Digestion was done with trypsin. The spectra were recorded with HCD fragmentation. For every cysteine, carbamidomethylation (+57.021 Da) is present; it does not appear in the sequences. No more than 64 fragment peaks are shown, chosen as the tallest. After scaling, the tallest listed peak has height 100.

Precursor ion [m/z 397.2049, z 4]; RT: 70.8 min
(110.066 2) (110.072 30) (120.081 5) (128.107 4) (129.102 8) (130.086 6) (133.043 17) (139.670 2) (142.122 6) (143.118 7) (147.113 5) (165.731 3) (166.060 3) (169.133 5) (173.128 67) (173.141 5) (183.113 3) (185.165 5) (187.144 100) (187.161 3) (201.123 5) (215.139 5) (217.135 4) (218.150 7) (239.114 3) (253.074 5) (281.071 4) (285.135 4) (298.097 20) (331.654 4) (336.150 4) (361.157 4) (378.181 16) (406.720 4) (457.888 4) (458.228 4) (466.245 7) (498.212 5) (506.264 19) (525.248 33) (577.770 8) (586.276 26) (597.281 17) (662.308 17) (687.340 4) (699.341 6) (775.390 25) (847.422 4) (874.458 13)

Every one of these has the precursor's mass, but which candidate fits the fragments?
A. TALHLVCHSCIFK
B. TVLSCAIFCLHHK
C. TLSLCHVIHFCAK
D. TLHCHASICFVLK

Answer: C (TLSLCHVIHFCAK). A count of matched b and y ions gives 1 for A, 2 for B, 12 for C and 3 for D.

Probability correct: 0.99
Labelled peaks:
  147.113 y1
  218.150 y2
  378.181 y3
  525.248 y4
  662.308 y5
  331.654 y5²⁺
  775.390 y6
  874.458 y7
  506.264 y8²⁺
  586.276 y9²⁺
  457.888 y11³⁺
  215.139 b2
  129.102 y1-H2O
  130.086 y1-NH3
  201.123 y2-NH3
  361.157 y3-NH3
  577.770 y9-NH3²⁺
  187.144 a2
  285.135 int. HF
  298.097 int. CH
  498.212 int. SLCH
  110.072 imm. H
  120.081 imm. F
  133.043 imm. C(cam)